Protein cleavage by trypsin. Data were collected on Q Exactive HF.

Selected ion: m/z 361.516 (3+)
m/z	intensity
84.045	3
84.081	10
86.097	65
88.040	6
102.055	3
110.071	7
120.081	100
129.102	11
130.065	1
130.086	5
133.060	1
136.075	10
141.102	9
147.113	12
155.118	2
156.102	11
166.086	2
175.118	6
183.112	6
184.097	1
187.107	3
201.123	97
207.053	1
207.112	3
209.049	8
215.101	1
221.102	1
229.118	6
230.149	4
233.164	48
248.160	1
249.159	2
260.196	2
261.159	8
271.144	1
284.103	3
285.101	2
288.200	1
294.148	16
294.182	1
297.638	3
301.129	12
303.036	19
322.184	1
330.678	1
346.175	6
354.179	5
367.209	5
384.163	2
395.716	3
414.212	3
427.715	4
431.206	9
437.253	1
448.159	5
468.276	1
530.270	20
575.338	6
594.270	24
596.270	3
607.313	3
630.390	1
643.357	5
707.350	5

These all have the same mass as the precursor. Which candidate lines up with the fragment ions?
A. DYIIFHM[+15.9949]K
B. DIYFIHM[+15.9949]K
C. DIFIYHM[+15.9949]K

C, that is, DIFIYHM[+15.9949]K. In terms of matched b and y ions, the counts are 3 for A, 5 for B and 9 for C.

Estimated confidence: 0.99
Fragment assignments: y1 147.113 | y2 294.148 | y3 431.206 | y4 594.270 | y4²⁺ 297.638 | y5 707.350 | y5²⁺ 354.179 | y6²⁺ 427.715 | b2 229.118 | y1-H2O 129.102 | y1-NH3 130.086 | y2-CH4SO 230.149 | y3-CH4SO 367.209 | y4-CH4SO 530.270 | y5-CH4SO 643.357 | y5-CH4SO²⁺ 322.184 | y6-CH4SO²⁺ 395.716 | a1 88.040 | a2 201.123 | internal IF-CO 233.164 | internal IF 261.159 | internal HM[+15.9949] 285.101 | internal YH 301.129 | internal IYH 414.212 | K-NH3 immonium 84.081 | L/I immonium 86.097 | H immonium 110.071 | F immonium 120.081 | Y immonium 136.075